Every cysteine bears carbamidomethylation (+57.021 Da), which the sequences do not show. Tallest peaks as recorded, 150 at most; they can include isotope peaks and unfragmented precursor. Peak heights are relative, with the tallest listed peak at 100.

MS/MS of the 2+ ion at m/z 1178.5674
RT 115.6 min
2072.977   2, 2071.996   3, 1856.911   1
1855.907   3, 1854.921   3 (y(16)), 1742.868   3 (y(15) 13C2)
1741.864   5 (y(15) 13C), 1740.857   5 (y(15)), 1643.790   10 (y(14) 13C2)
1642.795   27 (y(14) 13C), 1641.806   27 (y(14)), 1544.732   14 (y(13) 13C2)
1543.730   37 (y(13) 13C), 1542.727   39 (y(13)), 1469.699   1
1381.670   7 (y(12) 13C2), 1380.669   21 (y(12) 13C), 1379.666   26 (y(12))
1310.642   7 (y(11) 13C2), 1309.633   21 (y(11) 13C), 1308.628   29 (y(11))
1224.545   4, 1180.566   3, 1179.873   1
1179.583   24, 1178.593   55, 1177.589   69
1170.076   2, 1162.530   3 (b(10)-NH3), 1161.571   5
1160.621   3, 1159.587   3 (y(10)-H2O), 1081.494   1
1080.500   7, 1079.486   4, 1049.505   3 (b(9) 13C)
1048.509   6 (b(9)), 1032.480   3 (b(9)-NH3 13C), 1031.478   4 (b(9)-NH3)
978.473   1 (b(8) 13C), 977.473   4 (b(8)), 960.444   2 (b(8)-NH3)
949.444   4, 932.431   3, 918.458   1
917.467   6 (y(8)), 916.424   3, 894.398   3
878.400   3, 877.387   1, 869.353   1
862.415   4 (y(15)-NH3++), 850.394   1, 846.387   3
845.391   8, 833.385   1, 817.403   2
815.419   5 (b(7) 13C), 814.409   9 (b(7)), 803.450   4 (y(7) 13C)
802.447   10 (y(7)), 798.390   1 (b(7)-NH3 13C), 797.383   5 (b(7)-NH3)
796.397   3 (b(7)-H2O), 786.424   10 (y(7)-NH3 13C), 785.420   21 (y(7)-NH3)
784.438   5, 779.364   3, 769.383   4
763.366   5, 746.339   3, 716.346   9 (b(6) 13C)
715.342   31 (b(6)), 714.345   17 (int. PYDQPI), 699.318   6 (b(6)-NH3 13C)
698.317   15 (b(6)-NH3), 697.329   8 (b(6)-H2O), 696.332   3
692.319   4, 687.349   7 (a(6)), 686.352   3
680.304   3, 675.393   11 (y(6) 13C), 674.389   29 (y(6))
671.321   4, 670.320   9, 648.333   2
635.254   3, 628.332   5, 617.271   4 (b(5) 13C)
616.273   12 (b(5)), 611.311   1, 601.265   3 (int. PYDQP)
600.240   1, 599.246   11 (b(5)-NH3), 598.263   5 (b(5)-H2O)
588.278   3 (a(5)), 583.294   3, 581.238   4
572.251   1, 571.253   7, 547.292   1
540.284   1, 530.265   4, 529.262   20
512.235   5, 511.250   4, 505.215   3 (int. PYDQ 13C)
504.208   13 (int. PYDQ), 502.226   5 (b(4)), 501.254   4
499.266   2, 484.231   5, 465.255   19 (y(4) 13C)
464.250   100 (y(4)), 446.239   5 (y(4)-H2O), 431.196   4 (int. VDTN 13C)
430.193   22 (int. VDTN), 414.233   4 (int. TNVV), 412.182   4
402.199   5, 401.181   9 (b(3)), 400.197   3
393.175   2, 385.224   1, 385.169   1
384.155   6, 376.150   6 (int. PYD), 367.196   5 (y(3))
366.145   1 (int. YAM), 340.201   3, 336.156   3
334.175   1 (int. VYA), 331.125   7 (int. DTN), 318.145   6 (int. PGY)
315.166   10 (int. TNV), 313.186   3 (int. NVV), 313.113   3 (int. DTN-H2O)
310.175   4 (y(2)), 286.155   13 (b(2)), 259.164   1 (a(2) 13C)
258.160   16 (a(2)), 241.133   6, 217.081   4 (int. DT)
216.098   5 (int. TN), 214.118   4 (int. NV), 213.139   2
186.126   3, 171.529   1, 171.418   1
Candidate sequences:
1. WVDTNVVYAMPYDQPIPGYK 0.99
Elemental formula: C111H158N24O31S
Share of listed intensity explained: 68%
Backbone bonds with an ion: 14 of 19
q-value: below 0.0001
Protein's organism: Nematostella vectensis
Neutral mass: 2355.120 Da
Order not fixed by the main ion series: W1-V2, M10-Y12, P15-I16, Y19-K20

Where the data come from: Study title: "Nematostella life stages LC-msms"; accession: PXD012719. Sample source (organism): Nematostella vectensis. Digest: trypsin. How were the spectra acquired? On Q Exactive, using HCD.